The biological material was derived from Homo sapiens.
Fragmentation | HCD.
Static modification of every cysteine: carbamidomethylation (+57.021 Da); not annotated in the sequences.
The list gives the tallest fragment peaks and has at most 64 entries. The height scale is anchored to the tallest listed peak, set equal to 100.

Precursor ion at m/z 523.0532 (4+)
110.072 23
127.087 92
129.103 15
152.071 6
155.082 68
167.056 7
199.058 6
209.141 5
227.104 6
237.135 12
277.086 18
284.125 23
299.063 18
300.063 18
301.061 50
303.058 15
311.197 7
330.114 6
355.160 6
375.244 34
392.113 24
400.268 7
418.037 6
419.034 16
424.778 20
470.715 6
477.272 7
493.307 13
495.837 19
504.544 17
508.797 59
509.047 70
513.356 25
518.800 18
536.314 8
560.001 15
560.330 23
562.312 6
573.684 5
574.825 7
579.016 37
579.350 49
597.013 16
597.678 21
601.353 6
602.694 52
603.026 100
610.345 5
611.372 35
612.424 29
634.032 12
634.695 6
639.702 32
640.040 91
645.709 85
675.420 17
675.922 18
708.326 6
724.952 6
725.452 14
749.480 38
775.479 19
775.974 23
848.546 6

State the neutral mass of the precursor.
It comes to 2088.184 Da, via (m/z − 1.00728) × 4.

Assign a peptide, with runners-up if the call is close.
{"GPEAGQTVKHVHVHVLPRK": "almost certain"}

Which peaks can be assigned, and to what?
Imm-H (110.072) | a2 (127.087) | y1-H2O (129.103) | b2 (155.082) | internal HV-CO (209.141) | internal PE (227.104) | internal HV (237.135) | b3 (284.125) | b4 (355.160) | y6(2+) (375.244) | y3 (400.268) | y7(2+) (424.778) | y8(2+) (493.307) | y18(4+) (508.797) | y18(4+) M+1 (509.047) | y4 (513.356) | prec-NH3(4+) (518.800) | y15(3+) (579.016) | y15(3+) M+1 (579.350) | y16(3+) (602.694) | y16(3+) M+1 (603.026) | y10(2+) (611.372) | y5 (612.424) | y17(3+) (645.709) | y11(2+) (675.420) | y11(2+) M+1 (675.922) | y12(2+) (724.952) | y6 (749.480) | y13(2+) (775.479) | y13(2+) M+1 (775.974) | y7 (848.546)